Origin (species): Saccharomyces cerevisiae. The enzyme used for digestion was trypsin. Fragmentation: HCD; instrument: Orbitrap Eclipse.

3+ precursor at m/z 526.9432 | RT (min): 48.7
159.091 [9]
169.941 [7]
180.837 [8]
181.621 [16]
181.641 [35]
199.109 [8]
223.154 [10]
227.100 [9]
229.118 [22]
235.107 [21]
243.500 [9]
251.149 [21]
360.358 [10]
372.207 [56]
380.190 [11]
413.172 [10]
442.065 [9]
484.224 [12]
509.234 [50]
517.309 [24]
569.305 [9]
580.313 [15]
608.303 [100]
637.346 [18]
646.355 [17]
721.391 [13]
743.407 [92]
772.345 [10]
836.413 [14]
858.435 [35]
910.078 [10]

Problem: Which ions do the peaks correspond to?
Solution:
517.309 y4
646.355 y5 +E
743.407 y6 +P
372.207 y6(2+)
858.435 y7 +D
251.149 b2 +HI
380.190 b3 +E
509.234 b4 +E
608.303 b5 +V
721.391 b6 +L
836.413 b7 +D
223.154 a2
229.118 int. EV
159.091 W immonium

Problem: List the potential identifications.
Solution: HIEEVLDPEWALK [very high]